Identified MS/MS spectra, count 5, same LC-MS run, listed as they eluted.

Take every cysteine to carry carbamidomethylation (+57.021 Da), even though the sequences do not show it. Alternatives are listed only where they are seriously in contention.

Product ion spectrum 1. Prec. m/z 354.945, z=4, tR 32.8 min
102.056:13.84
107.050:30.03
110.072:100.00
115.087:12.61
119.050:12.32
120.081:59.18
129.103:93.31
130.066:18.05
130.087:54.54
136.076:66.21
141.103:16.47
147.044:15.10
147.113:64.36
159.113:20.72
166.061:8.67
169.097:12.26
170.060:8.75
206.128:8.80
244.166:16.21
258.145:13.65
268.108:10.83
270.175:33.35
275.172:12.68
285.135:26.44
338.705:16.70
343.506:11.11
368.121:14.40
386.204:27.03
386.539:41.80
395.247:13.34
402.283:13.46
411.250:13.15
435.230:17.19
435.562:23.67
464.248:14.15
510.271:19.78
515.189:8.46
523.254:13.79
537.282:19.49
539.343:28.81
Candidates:
* LFHDDIHHVRK, 99%
Assigned peaks: 147.113 y1, 402.283 y3, 539.343 y4, 270.175 y4++, 338.705 y5++, 395.247 y6++, 510.271 y8++, 386.204 y9+++, 435.230 y10+++, 129.103 y1-H2O, 130.087 y1-NH3, 285.135 internal FH, 368.121 internal HDD, 515.189 internal FHDD, 110.072 immonium H, 120.081 immonium F, 435.562 y10+++ M+1

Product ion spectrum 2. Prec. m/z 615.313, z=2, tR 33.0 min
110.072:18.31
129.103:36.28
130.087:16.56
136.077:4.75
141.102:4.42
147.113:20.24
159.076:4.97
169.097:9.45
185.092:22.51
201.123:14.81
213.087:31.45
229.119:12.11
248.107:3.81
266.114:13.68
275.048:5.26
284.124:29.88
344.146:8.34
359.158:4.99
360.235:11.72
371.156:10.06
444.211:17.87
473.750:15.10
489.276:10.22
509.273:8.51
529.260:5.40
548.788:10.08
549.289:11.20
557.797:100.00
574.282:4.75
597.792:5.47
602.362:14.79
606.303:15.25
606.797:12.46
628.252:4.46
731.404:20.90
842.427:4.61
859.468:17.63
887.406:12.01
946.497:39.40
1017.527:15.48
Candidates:
* DPASQEIERGK, 99%
Assigned peaks: 147.113 y1, 360.235 y3, 489.276 y4, 602.362 y5, 731.404 y6, 859.468 y7, 946.497 y8, 473.750 y8++, 1017.527 y9, 509.273 y9++, 557.797 y10++, 213.087 b2, 284.124 b3, 371.156 b4, 628.252 b6, 129.103 y1-H2O, 130.087 y1-NH3, 548.788 y10-H2O++, 266.114 b3-H2O, 185.092 a2, 606.303 precursor-H2O++, 606.797 precursor-NH3++, 141.102 internal PA-CO, 159.076 internal AS, 169.097 internal PA, 549.289 y10-H2O++ M+1

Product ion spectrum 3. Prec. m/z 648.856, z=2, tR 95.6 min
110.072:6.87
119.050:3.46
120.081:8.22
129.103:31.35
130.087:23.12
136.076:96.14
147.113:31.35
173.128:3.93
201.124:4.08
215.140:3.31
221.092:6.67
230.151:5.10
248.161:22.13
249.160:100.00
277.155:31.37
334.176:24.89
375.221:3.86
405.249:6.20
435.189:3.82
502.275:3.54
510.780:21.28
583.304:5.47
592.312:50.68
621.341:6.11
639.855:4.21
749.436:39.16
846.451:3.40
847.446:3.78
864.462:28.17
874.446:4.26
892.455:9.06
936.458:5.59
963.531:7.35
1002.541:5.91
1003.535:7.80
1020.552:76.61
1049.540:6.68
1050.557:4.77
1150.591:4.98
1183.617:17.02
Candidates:
* IYGVDTRMLTK, 99%
Assigned peaks: 147.113 y1, 248.161 y2, 749.436 y6, 375.221 y6++, 864.462 y7, 963.531 y8, 1020.552 y9, 510.780 y9++, 1183.617 y10, 592.312 y10++, 277.155 b2, 334.176 b3, 936.458 b8, 1049.540 b9, 1150.591 b10, 129.103 y1-H2O, 130.087 y1-NH3, 230.151 y2-H2O, 846.451 y7-H2O, 1002.541 y9-H2O, 583.304 y10-H2O++, 249.160 a2, 215.140 internal LT, 221.092 internal YG, 435.189 internal YGVD, 136.076 immonium Y

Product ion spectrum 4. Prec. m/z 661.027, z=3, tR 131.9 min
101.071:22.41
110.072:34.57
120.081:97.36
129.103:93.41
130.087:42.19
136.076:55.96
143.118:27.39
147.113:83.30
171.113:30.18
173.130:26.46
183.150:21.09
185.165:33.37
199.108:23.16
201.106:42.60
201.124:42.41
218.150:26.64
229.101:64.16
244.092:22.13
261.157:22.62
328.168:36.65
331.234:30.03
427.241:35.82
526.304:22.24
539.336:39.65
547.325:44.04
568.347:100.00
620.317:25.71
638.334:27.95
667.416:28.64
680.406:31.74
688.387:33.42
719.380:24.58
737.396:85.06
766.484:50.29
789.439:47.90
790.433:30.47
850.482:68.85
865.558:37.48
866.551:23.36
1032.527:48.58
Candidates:
* AATGHTVVLVDQTEDILAK, 99%
Assigned peaks: 147.113 y1, 218.150 y2, 331.234 y3, 688.387 y6, 789.439 y7, 1032.527 y9, 737.396 b8, 850.482 b9, 129.103 y1-H2O, 130.087 y1-NH3, 201.124 y2-NH3, 620.317 b7-H2O, 719.380 b8-H2O, 101.071 immonium Q, 110.072 immonium H

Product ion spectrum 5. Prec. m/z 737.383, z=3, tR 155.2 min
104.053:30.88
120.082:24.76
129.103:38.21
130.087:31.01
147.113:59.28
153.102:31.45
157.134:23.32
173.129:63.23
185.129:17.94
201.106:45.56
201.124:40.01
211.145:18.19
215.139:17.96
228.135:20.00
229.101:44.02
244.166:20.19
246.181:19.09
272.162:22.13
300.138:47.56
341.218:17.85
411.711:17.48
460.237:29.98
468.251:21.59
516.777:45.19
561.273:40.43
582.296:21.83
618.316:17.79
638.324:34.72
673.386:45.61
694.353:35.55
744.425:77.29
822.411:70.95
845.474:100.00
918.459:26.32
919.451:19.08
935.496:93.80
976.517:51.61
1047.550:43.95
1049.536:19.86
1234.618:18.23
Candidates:
* LTDQHVQLPMAMTAENLAVK, 99%
Assigned peaks: 147.113 y1, 246.181 y2, 673.386 y6, 744.425 y7, 845.474 y8, 976.517 y9, 1047.550 y10, 638.324 y12++, 215.139 b2, 694.353 b6, 822.411 b7, 411.711 b7++, 935.496 b8, 468.251 b8++, 516.777 b9++, 582.296 b10++, 1234.618 b11, 129.103 y1-H2O, 130.087 y1-NH3, 157.134 internal LA-CO, 185.129 internal LA, 201.106 internal PM-CO, 211.145 internal LP, 228.135 internal VQ, 229.101 internal PM, 300.138 internal PMA, 341.218 internal VQL, 104.053 immonium M

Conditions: In terms of species, the sample is from Homo sapiens. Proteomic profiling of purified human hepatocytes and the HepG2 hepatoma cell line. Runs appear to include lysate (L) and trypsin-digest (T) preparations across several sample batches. Sample conditions: method: Q Exactive, LC-MS/MS. Fragmented by HCD.